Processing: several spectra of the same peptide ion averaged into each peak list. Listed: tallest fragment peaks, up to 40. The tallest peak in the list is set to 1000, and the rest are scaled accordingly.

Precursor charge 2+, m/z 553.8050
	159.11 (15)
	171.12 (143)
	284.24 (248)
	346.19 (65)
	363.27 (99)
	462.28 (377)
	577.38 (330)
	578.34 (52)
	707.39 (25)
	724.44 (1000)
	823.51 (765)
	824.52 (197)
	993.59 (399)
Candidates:
#1 IGIVFDVMGR, high
Modifications: none
Elemental formula: C50H83N13O13S
Monoisotopic mass: 1105.5954 Da
Share of listed intensity explained: 100%
Cleavages seen: 7 of 9
Ion assignments:
y6+	724.44
y7+	823.51
y9+	993.59
y4+	462.28
y5+	577.38
b3+	284.24
y7+ isotope	824.52
b2+	171.12
y3+	363.27
y3-NH3+	346.19
y5+ isotope	578.34
y6-NH3+	707.39

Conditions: Source organism: Zea mays. Precursors were fragmented using HCD. Fragment masses are of low resolution, good to about 0.5 m/z.